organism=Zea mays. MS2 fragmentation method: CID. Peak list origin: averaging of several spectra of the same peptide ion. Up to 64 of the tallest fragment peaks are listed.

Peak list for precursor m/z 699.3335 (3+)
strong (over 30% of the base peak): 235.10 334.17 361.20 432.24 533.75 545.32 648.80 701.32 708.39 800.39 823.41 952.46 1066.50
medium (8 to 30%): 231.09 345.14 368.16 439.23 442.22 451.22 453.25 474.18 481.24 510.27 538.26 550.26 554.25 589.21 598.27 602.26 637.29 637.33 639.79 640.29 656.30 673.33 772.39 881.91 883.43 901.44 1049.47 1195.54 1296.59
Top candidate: YAVFGYVTENEDYLADVK
Match probability: 0.99
Modifications: none; Molecular formula: C97H138N20O32; Theoretical neutral mass: 2094.9786 Da; Share of listed intensity explained: 86%
Assignments: 231.09 (int TE), 235.10 (b2), 334.17 (b3), 345.14 (int TEN), 361.20 (y3), 368.16 (int FGY), 432.24 (y4), 453.25 (a4), 474.18 (int TENE), 481.24 (b4), 510.27 (a5), 533.75 (y9 2+), 538.26 (b5), 545.32 (y5), 598.27 (y10 2+), 639.79 (y11-H2O 2+), 640.29 (y11-NH3 2+), 648.80 (y11 2+), 673.33 (a6), 701.32 (b6), 708.39 (y6), 772.39 (a7), 800.39 (b7), 823.41 (y7), 881.91 (y15 2+), 883.43 (b8-H2O), 901.44 (b8), 952.46 (y8), 1049.47 (y9-NH3), 1066.50 (y9), 1195.54 (y10), 1296.59 (y11)